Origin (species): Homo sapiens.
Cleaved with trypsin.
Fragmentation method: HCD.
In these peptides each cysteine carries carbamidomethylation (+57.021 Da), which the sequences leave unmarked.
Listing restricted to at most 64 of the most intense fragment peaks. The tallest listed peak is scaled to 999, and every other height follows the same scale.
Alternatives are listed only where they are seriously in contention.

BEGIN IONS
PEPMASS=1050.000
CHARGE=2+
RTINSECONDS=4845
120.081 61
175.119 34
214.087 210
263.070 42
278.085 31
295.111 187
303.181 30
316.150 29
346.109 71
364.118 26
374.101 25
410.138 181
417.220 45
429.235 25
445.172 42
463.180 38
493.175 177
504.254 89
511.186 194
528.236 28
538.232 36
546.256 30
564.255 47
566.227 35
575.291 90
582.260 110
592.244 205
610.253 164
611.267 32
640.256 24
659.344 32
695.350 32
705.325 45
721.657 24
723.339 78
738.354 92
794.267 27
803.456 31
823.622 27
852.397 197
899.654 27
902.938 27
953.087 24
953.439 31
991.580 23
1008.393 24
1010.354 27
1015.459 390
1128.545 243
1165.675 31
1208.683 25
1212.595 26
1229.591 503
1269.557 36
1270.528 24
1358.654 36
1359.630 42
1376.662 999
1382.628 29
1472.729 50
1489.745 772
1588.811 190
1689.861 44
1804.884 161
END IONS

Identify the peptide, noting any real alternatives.
FM(ox)DTVIFTLYNYASNQR 0.99

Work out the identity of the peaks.
y11 1376.66, y12 1489.75, y10 1229.59, y8 1015.46, y9 1128.55, b5-H2O 592.24, y7 852.40, b4 511.19, y13 1588.81, b2 295.11, b3 410.14, b4-H2O 493.18, b5 610.25, y15 1804.88, a5 582.26, y6 738.35, y5 575.29, y4 504.25, b6 723.34, int. M(ox)DT-H2O 346.11, immonium F 120.08, y12-NH3 1472.73, y3 417.22, b6-H2O 705.33, y14 1689.86, y11-NH3 1359.63, int. M(ox)D 263.07, y11-H2O 1358.65, y1 175.12, b6-CH4SO 659.34, b8-H2O 953.44, b5-CH4SO 546.26, y2 303.18, int. DTV 316.15, int. M(ox)DT 364.12, int. DTVI 429.24

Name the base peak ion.
The annotation at m/z 1376.662 is y11, which stands for the last 11 residues (FTLYNYASNQR), charge 1+.

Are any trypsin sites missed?
No, none.